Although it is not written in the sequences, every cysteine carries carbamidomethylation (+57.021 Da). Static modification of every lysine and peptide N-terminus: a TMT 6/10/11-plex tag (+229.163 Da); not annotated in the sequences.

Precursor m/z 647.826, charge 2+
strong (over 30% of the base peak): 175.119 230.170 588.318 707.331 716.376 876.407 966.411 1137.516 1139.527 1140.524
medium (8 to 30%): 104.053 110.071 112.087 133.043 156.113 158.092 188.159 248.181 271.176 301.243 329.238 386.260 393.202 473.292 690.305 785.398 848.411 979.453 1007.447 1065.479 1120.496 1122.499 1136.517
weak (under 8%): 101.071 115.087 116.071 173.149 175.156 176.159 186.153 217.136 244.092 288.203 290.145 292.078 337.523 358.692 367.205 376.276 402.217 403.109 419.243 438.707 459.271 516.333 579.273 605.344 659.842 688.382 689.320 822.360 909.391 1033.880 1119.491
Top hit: VGSDQCMLR, probability 99%
Modifications: only the fixed ones | Theoretical neutral mass: 1293.6372 Da | Share of listed intensity explained: 67% | Bonds covered: 8 of 8 | Protein: Coxsackievirus and adenovirus receptor homolog (Cxadr, P97792) | Protein's organism: Mus musculus | Neutral mass: 1293.637 Da | Stretches of unproven order: none
Identified fragments: Imm-Q at 101.071, Imm-M at 104.053, Imm-R-NH3 at 112.087, Imm-C(cam) at 133.043, y_1-NH3 at 158.092, y_1 at 175.119, whole tag at 230.170, internal DQ at 244.092, y_2-NH3 at 271.176, y_2 at 288.203, internal CM at 292.078, a_1 at 301.243, b_1 at 329.238, b_2 at 386.260, y_3-NH3 at 402.217, y_3 at 419.243, b_3 at 473.292, y_4 at 579.273, b_4 at 588.318, a_5 at 688.382, y_5-NH3 at 690.305, y_5 at 707.331, b_5 at 716.376, y_6 at 822.360, a_6 at 848.411, b_6 at 876.407, y_7 at 909.391, y_8 at 966.411, a_7 at 979.453, b_7 at 1007.447

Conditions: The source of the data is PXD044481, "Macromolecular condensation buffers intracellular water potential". Species sampled: Mus musculus. The proteins had been digested by trypsin. MS/MS on Q Exactive, fragmentation by HCD.